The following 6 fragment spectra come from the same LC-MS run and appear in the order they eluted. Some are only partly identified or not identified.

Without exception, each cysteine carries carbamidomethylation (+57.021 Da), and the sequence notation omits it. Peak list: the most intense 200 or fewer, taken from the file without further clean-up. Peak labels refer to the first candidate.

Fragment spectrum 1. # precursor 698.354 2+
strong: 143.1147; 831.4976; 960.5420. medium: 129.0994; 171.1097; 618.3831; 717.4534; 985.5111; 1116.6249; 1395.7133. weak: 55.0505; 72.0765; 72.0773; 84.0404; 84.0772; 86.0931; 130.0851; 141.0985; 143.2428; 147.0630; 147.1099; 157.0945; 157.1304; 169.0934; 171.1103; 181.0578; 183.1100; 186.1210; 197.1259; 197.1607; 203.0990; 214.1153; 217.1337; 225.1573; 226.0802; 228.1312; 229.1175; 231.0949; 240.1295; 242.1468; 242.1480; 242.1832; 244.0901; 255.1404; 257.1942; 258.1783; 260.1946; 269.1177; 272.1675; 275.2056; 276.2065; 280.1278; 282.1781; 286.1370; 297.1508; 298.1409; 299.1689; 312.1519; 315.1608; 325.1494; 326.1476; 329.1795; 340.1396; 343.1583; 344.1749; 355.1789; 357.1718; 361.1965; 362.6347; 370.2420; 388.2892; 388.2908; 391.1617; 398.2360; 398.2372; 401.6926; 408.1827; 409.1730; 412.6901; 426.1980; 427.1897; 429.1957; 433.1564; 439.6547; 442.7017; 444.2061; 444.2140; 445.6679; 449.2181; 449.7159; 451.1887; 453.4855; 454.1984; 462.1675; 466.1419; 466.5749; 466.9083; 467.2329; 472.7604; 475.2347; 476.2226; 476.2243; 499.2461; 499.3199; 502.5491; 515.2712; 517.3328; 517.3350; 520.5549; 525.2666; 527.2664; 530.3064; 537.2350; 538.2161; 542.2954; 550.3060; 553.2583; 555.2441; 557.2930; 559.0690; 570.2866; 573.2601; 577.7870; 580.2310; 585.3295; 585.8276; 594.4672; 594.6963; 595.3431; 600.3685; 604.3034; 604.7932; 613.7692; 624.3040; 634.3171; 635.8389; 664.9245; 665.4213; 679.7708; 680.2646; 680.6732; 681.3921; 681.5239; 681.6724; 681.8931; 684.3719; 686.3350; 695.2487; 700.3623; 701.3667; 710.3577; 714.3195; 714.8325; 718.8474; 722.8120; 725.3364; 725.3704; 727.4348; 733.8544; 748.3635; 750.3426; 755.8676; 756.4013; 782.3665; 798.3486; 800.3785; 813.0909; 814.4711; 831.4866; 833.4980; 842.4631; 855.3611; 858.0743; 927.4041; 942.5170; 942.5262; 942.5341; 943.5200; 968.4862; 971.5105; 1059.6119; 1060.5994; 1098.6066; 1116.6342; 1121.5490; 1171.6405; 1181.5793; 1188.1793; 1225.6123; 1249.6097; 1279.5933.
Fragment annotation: nothing assigned
Best match: none found
Precursor neutral mass: 1394.693 Da

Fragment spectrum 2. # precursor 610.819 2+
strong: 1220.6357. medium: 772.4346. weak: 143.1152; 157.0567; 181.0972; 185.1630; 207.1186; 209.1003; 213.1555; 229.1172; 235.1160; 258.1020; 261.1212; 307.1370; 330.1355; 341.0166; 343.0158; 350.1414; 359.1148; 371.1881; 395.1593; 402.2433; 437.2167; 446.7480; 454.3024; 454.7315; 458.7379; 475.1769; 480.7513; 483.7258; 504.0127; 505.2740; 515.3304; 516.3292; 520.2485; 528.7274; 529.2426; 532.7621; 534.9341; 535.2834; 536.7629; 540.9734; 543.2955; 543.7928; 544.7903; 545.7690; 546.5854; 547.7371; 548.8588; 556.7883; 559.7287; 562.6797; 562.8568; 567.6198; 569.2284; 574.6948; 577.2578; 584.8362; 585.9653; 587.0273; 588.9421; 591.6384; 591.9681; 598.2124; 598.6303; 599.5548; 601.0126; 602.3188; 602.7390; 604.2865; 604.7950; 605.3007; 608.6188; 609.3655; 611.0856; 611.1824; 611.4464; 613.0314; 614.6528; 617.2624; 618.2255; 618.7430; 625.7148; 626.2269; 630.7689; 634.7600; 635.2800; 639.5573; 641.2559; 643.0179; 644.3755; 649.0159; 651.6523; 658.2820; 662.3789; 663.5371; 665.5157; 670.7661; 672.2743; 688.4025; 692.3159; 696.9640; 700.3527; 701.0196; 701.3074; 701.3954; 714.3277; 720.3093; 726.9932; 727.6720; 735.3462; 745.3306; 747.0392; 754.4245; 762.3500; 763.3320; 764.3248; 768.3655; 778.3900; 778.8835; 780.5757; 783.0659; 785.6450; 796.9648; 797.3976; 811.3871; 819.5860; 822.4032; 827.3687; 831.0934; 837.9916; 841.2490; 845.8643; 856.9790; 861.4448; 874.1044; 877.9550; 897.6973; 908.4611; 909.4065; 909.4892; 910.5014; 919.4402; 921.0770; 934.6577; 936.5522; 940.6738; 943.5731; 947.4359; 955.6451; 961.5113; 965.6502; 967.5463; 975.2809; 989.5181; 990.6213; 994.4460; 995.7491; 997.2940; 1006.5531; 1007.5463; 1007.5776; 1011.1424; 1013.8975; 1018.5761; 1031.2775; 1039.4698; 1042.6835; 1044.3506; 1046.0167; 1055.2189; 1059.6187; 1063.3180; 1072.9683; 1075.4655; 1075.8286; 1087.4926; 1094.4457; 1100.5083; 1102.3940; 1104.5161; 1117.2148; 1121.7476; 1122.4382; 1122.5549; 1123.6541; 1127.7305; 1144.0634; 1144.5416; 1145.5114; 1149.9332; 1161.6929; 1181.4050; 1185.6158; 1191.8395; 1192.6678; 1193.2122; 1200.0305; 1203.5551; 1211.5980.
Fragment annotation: y4 402.2433, y5 515.3304, y5 isotope 516.3292, b5 520.2485, prec-NH3++ 602.3188, y6 644.3755, y7 701.3954, y8-H2O 754.4245, y8 772.4346, y9 909.4892, a10 961.5113, b10 989.5181, y10 1006.5531, prec 1220.6357
Best match: VDPHAGEIAVGR
How sure: 0.90
Backbone bonds with an ion: 8 of 11; Source protein: Elongation factor 2 (fusA, A0A1N5VJN9); Precursor neutral mass: 1219.623 Da

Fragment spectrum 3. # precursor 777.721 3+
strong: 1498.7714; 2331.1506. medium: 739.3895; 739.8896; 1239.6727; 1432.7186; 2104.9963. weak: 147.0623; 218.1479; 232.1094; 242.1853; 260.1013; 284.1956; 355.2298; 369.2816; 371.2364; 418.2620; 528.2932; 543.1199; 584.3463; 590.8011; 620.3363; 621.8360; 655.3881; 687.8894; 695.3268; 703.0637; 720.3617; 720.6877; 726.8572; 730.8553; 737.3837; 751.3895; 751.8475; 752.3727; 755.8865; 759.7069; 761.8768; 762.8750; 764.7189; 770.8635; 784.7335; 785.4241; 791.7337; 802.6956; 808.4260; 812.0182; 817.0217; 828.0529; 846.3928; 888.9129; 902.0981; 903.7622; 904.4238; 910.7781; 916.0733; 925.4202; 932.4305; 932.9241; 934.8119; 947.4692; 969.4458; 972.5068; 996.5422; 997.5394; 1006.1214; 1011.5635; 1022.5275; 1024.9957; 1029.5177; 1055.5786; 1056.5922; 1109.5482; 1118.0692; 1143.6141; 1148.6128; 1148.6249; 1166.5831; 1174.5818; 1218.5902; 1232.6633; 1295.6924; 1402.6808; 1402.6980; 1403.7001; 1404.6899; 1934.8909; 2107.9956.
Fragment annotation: y2 218.1479, b3 284.1956, y4 418.2620, y7-NH3 720.3617, y7 737.3837, y15++ 762.8750, y8 808.4260, y17++ 888.9129, y18++ 932.4305, y18++ isotope 932.9241, y10 1022.5275, y11 1109.5482, y12 1166.5831, y19 1934.8909, y21 2104.9963, prec 2331.1506
Best match: IIGIASTEPNFGSDVASMTTVAK, carrying a sodium ion in place of a proton (+21.982 Da) at an undetermined site
How sure: 0.90
Precursor neutral mass: 2330.141 Da

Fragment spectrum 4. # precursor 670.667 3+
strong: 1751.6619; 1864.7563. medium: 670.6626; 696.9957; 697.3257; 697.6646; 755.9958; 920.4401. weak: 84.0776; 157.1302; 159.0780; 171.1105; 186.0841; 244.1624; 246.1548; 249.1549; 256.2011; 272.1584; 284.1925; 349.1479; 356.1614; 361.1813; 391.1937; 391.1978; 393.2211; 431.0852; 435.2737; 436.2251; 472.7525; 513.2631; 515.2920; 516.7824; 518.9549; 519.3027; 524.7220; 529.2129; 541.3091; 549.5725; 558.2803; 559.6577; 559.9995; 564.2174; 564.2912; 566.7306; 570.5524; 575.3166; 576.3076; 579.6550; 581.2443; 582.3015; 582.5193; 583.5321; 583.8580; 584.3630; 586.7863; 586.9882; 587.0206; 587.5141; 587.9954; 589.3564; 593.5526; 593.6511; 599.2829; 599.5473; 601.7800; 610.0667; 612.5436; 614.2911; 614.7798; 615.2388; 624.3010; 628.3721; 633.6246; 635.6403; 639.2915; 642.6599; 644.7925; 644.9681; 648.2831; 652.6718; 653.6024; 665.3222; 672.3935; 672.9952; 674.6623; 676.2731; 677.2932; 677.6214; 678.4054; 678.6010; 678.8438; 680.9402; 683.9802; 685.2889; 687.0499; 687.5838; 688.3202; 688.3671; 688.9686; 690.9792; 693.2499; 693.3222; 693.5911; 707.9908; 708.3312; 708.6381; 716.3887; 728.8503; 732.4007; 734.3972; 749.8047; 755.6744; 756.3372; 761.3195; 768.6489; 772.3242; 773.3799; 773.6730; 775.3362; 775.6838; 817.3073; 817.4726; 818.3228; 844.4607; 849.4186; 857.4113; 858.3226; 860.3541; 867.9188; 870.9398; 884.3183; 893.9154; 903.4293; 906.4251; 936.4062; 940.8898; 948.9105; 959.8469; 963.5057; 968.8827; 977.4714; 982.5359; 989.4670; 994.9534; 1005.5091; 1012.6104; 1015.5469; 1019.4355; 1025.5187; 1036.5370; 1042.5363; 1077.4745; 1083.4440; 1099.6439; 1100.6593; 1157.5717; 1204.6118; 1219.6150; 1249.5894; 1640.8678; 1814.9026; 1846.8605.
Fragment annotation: b2 186.0841, y2 246.1548, y3 361.1813, b4 436.2251, y5-NH3 558.2803, y5 575.3166, b11-NH3++ 601.7800, prec+++ 670.6626, b7-H2O 716.3887, b7 734.3972, y7-H2O 773.3799, y8 920.4401, b9 977.4714, b11 1219.6150
Best match: NALHNALNELESETIDAR
How sure: 0.70
Close rivals: something unlisted (confidence 0.30)
Precursor neutral mass: 2008.979 Da

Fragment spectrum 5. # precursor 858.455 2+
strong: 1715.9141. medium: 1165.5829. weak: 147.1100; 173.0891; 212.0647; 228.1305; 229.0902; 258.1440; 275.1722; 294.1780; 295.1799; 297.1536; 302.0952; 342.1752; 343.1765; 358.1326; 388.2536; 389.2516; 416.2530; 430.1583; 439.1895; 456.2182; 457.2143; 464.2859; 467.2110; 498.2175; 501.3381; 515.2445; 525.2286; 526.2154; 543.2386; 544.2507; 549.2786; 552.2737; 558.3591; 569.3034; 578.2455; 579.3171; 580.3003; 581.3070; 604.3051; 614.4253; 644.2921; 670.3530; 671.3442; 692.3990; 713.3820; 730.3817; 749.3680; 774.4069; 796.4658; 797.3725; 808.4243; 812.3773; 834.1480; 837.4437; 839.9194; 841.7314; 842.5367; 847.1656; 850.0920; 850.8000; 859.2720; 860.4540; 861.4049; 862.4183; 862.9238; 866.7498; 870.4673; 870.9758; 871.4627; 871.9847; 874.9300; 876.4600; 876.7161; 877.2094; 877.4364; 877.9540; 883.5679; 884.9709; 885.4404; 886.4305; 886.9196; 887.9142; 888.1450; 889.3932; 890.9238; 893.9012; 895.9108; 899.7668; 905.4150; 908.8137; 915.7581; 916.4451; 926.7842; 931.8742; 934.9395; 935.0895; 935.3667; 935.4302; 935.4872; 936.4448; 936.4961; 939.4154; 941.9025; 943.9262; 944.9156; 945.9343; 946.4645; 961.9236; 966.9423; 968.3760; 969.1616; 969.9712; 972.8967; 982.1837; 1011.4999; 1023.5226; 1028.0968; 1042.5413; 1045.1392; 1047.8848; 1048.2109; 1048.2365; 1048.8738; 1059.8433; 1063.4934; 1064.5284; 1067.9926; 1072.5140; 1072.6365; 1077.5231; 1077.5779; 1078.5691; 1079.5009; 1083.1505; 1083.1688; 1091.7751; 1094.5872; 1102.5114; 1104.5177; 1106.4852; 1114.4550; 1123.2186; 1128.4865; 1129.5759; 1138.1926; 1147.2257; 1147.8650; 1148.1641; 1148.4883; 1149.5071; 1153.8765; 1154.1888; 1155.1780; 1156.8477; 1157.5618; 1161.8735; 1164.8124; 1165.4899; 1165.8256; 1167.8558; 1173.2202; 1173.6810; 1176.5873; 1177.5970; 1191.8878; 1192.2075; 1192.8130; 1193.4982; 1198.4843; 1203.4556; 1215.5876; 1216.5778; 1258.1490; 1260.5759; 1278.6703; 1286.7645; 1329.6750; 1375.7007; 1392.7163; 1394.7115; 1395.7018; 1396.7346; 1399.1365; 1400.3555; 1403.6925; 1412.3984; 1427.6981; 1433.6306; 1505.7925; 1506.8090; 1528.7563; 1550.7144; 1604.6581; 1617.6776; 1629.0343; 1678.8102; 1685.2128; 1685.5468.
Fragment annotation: y2-NH3 258.1440, y2 275.1722, b3 302.0952, y3 388.2536, b4 430.1583, y4 501.3381, a5 515.2445, b5-H2O 525.2286, b5-NH3 526.2154, b5 543.2386, y5 614.4253, b6 644.2921, y7 842.5367, y9 1072.6365, b10 1102.5114, y10 1173.6810, b11 1215.5876, y11 1286.7645, prec 1715.9141
Best match: N(deam)GEQLTTEDLLILQK
How sure: 0.75
Close rivals: NGEQ(deam)LTTEDLLILQK (confidence 0.05); something unlisted (confidence 0.20)
The doubt is over which residue is modified.
Source protein: Coiled-coil protein (CPM_1905, A0A1N5WSC8); Precursor neutral mass: 1714.895 Da

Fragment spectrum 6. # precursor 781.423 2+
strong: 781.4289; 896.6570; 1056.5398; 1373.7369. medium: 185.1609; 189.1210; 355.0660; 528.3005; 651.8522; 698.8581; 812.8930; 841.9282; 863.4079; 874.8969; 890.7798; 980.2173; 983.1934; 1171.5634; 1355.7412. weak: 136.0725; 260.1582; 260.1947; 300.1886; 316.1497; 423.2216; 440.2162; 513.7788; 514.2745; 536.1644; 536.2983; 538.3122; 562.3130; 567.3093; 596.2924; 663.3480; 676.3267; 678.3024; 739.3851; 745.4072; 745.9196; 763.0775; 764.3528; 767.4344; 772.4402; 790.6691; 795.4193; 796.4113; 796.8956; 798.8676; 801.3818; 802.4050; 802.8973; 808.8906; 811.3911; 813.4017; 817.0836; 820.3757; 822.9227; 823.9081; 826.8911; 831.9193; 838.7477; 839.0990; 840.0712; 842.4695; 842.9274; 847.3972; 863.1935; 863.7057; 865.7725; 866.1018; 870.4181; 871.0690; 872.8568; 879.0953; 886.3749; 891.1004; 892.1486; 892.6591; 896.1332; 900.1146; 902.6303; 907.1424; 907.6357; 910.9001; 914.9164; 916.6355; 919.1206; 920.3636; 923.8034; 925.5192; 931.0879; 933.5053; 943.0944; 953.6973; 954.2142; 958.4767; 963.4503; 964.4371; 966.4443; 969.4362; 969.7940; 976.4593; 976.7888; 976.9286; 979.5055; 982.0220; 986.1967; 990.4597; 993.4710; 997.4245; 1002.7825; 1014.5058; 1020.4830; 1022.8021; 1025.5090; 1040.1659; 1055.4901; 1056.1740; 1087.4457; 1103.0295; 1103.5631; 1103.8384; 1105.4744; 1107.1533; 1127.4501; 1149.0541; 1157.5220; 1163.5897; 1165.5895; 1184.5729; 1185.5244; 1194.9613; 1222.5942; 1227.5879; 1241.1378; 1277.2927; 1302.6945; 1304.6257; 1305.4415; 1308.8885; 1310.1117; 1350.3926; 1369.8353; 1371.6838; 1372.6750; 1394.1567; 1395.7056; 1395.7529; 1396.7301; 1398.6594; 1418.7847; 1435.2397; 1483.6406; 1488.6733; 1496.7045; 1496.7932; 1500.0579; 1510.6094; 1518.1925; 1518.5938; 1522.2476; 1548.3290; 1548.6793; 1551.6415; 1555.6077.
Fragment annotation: immonium Y 136.0725, a2 185.1609, y2 189.1210, y3 260.1582, b3 300.1886, y4 423.2216, b5 528.3005, y5 536.2983, b8 767.4344, y8 795.4193, b13 1302.6945, b14-H2O 1355.7412, b14 1373.7369
Best match: IVSLDPAASATLYAIG
How sure: 0.70
Close rivals: something unlisted (confidence 0.30)
Precursor neutral mass: 1560.831 Da

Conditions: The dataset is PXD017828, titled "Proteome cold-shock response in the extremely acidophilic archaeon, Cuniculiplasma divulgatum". In terms of species, the sample is from Cuniculiplasma divulgatum. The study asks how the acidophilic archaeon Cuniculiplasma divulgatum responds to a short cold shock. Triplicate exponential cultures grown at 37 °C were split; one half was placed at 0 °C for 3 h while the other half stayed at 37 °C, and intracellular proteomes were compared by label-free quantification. Sample details: strain: S5 (JCM 30642T); material: cells; medium: modified DSMZ medium 88. Proteins were digested with trypsin.